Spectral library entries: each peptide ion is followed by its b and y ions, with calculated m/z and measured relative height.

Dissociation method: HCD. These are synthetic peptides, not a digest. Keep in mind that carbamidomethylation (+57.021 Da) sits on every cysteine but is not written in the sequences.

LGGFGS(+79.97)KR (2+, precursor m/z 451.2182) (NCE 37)
m/z = 171.113; intensity = 530; id = b2
m/z = 175.119; intensity = 1000; id = y1
m/z = 228.134; intensity = 240; id = b3
m/z = 303.214; intensity = 310; id = y2
m/z = 366.165; intensity = 70; id = y6++
m/z = 394.676; intensity = 80; id = y7++
m/z = 731.324; intensity = 40; id = y6
m/z = 788.345; intensity = 130; id = y7

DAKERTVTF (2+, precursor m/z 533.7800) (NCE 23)
m/z = 166.086; intensity = 140; id = y1
m/z = 187.071; intensity = 60; id = b2
m/z = 267.134; intensity = 390; id = y2
m/z = 315.166; intensity = 40; id = b3
m/z = 400.717; intensity = 190; id = b7++
m/z = 440.748; intensity = 550; id = y7++
m/z = 444.209; intensity = 50; id = b4
m/z = 451.241; intensity = 700; id = b8++
m/z = 467.250; intensity = 20; id = y4
m/z = 476.267; intensity = 1000; id = y8++
m/z = 600.310; intensity = 30; id = b5
m/z = 623.351; intensity = 90; id = y5
m/z = 701.358; intensity = 20; id = b6
m/z = 752.394; intensity = 310; id = y6
m/z = 800.426; intensity = 370; id = b7
m/z = 880.489; intensity = 80; id = y7
m/z = 901.474; intensity = 80; id = b8

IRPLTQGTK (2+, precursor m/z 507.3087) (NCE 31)
m/z = 147.113; intensity = 455; id = y1
m/z = 248.160; intensity = 273; id = y2
m/z = 270.192; intensity = 545; id = b2
m/z = 305.182; intensity = 273; id = y3
m/z = 372.716; intensity = 91; id = y7++
m/z = 383.732; intensity = 91; id = b7++
m/z = 450.767; intensity = 91; id = y8++
m/z = 480.329; intensity = 182; id = b4
m/z = 534.288; intensity = 182; id = y5
m/z = 581.377; intensity = 182; id = b5
m/z = 709.436; intensity = 364; id = b6
m/z = 744.425; intensity = 1000; id = y7
m/z = 766.457; intensity = 545; id = b7
m/z = 867.505; intensity = 364; id = b8

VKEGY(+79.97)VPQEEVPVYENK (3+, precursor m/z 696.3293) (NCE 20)
m/z = 228.171; intensity = 30; id = b2
m/z = 261.156; intensity = 30; id = y2
m/z = 375.195; intensity = 380; id = y6++
m/z = 390.198; intensity = 20; id = y3
m/z = 424.729; intensity = 50; id = y7++
m/z = 491.226; intensity = 90; id = b8++
m/z = 553.262; intensity = 50; id = y4
m/z = 553.772; intensity = 30; id = y9++
m/z = 555.747; intensity = 140; id = b9++
m/z = 620.268; intensity = 610; id = b10++
m/z = 652.330; intensity = 20; id = y5
m/z = 657.264; intensity = 70; id = b5
m/z = 666.328; intensity = 260; id = y11++
m/z = 669.802; intensity = 550; id = b11++
m/z = 715.862; intensity = 50; id = y12++
m/z = 718.329; intensity = 10; id = b12++
m/z = 749.383; intensity = 1000; id = y6
m/z = 756.333; intensity = 340; id = b6
m/z = 767.863; intensity = 20; id = b13++
m/z = 848.451; intensity = 100; id = y7
m/z = 853.386; intensity = 10; id = b7
m/z = 913.916; intensity = 20; id = b15++
m/z = 930.409; intensity = 20; id = y15++
m/z = 977.494; intensity = 90; id = y8
m/z = 981.444; intensity = 80; id = b8
m/z = 1106.536; intensity = 100; id = y9
m/z = 1110.487; intensity = 30; id = b9
m/z = 1239.529; intensity = 90; id = b10
m/z = 1338.598; intensity = 110; id = b11

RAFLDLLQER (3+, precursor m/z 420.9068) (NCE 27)
m/z = 175.119; intensity = 100; id = y1
m/z = 216.614; intensity = 20; id = y3++
m/z = 228.146; intensity = 10; id = b2
m/z = 273.156; intensity = 70; id = y4++
m/z = 302.166; intensity = 10; id = b5++
m/z = 304.162; intensity = 120; id = y2
m/z = 329.698; intensity = 10; id = y5++
m/z = 375.214; intensity = 200; id = b3
m/z = 432.220; intensity = 850; id = y3
m/z = 488.298; intensity = 140; id = b4
m/z = 545.304; intensity = 510; id = y4
m/z = 603.325; intensity = 1000; id = b5
m/z = 658.388; intensity = 110; id = y5
m/z = 716.409; intensity = 510; id = b6
m/z = 773.415; intensity = 70; id = y6
m/z = 829.493; intensity = 30; id = b7

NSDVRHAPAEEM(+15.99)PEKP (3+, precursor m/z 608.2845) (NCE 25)
m/z = 116.071; intensity = 400; id = y1
m/z = 390.691; intensity = 500; id = b7++
m/z = 522.239; intensity = 600; id = y9++
m/z = 603.779; intensity = 100; id = b11++
m/z = 677.296; intensity = 600; id = b12++
m/z = 780.375; intensity = 400; id = b7
m/z = 790.344; intensity = 1000; id = b14++
m/z = 811.386; intensity = 200; id = y14++
m/z = 854.391; intensity = 700; id = b15++
m/z = 854.902; intensity = 500; id = y15++
m/z = 1043.471; intensity = 200; id = y9

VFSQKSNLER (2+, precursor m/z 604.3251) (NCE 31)
m/z = 175.119; intensity = 290; id = y1
m/z = 247.144; intensity = 440; id = b2
m/z = 304.162; intensity = 70; id = y2
m/z = 334.176; intensity = 70; id = b3
m/z = 373.711; intensity = 120; id = y6++
m/z = 417.246; intensity = 50; id = y3
m/z = 437.741; intensity = 50; id = y7++
m/z = 462.235; intensity = 30; id = b4
m/z = 481.257; intensity = 870; id = y8++
m/z = 531.289; intensity = 140; id = y4
m/z = 554.791; intensity = 720; id = y9++
m/z = 618.321; intensity = 880; id = y5
m/z = 677.362; intensity = 30; id = b6
m/z = 746.416; intensity = 610; id = y6
m/z = 874.474; intensity = 200; id = y7
m/z = 961.506; intensity = 1000; id = y8
m/z = 1033.531; intensity = 20; id = b9
m/z = 1108.575; intensity = 70; id = y9

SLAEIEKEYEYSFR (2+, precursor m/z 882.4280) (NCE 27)
m/z = 175.119; intensity = 140; id = y1
m/z = 201.123; intensity = 350; id = b2
m/z = 272.160; intensity = 350; id = b3
m/z = 322.187; intensity = 60; id = y2
m/z = 401.203; intensity = 830; id = b4
m/z = 409.219; intensity = 160; id = y3
m/z = 514.287; intensity = 230; id = b5
m/z = 561.267; intensity = 90; id = y8++
m/z = 572.283; intensity = 370; id = y4
m/z = 625.788; intensity = 70; id = y9++
m/z = 643.330; intensity = 170; id = b6
m/z = 682.330; intensity = 340; id = y10++
m/z = 701.325; intensity = 200; id = y5
m/z = 746.851; intensity = 400; id = y11++
m/z = 771.425; intensity = 50; id = b7
m/z = 782.370; intensity = 1000; id = y12++
m/z = 838.912; intensity = 120; id = y13++
m/z = 864.389; intensity = 600; id = y6
m/z = 900.467; intensity = 280; id = b8
m/z = 993.431; intensity = 810; id = y7
m/z = 1063.531; intensity = 70; id = b9
m/z = 1121.526; intensity = 740; id = y8
m/z = 1192.573; intensity = 110; id = b10
m/z = 1250.569; intensity = 930; id = y9
m/z = 1355.637; intensity = 40; id = b11
m/z = 1363.653; intensity = 420; id = y10
m/z = 1442.669; intensity = 20; id = b12
m/z = 1492.695; intensity = 130; id = y11
m/z = 1563.733; intensity = 140; id = y12
m/z = 1589.737; intensity = 20; id = b13

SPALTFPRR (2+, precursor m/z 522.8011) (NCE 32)
m/z = 175.119; intensity = 850; id = y1
m/z = 185.092; intensity = 500; id = b2
m/z = 256.129; intensity = 1000; id = b3
m/z = 288.174; intensity = 20; id = y4++
m/z = 331.220; intensity = 20; id = y2
m/z = 338.698; intensity = 70; id = y5++
m/z = 369.213; intensity = 180; id = b4
m/z = 395.240; intensity = 170; id = y6++
m/z = 428.273; intensity = 330; id = y3
m/z = 430.759; intensity = 200; id = y7++
m/z = 435.745; intensity = 20; id = b8++
m/z = 470.261; intensity = 130; id = b5
m/z = 479.285; intensity = 850; id = y8++
m/z = 575.341; intensity = 220; id = y4
m/z = 617.329; intensity = 50; id = b6
m/z = 676.389; intensity = 470; id = y5
m/z = 789.473; intensity = 210; id = y6
m/z = 860.510; intensity = 200; id = y7
m/z = 870.483; intensity = 200; id = b8

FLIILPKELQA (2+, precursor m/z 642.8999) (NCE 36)
m/z = 218.114; intensity = 40; id = y2
m/z = 261.160; intensity = 1000; id = b2
m/z = 331.198; intensity = 20; id = y3
m/z = 343.198; intensity = 20; id = y6++
m/z = 374.244; intensity = 430; id = b3
m/z = 460.240; intensity = 20; id = y4
m/z = 487.328; intensity = 80; id = b4
m/z = 588.335; intensity = 70; id = y5
m/z = 600.412; intensity = 20; id = b5
m/z = 685.388; intensity = 780; id = y6
m/z = 798.472; intensity = 250; id = y7
m/z = 911.556; intensity = 90; id = y8
m/z = 954.602; intensity = 20; id = b8
m/z = 1024.640; intensity = 50; id = y9